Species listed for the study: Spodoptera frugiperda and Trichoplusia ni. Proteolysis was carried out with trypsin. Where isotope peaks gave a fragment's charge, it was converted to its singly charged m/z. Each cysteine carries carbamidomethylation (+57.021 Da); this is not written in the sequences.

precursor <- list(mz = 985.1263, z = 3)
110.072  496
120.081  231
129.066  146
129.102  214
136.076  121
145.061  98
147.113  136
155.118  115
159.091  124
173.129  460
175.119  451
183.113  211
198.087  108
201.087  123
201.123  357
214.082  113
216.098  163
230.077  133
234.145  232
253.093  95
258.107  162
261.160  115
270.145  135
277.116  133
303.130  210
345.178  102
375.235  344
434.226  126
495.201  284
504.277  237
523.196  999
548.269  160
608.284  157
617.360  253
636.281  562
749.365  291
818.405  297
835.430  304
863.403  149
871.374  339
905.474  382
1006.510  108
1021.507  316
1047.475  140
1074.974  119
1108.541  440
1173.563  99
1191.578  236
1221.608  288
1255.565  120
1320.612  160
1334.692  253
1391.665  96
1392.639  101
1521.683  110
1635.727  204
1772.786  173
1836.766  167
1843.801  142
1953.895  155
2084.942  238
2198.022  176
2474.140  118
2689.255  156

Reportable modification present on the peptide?
Yes; oxidation on M17 and dioxidation on W20.

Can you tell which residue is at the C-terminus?
That is arginine (R).

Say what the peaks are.
y1+ (175.119) | y3+ (375.235) | y4+ (504.277) | y5+ (617.360) | y6+ (835.430) | y7+ (1021.507) | y8+ (1108.541) | y9+ (1255.565) | y14+ (1836.766) | y17++ (1074.974) | b2+ (201.123) | b4+ (345.178) | y6-NH3+ (818.405) | y9-CH4SO+ (1191.578) | y11-CH4SO+ (1391.665) | y13-CH4SO+ (1635.727) | y14-CH4SO+ (1772.786) | y23-CH4SO+ (2689.255) | b2-H2O+ (183.113) | b3-H2O+ (270.145) | a2+ (173.129) | int(SGA-H2O) (198.087) | int(SGA) (216.098) | int(GAE) (258.107) | int(SSGA) (303.130) | imm H (110.072) | imm F (120.081) | imm W (159.091)

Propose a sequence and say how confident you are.
LSSGAEFLLQAHDEAEM[+15.9949]SWW[+31.9898]LESLR
Probability correct: 0.90
Could also be: nothing close

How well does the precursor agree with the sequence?
The calculated m/z comes out at 985.1273, for an error of -1.0 ppm.

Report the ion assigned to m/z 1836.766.
The peak at m/z 1836.766 comes from y14+, that is, the last 14 residues (HDEAEMSWWLESLR), charge 1+.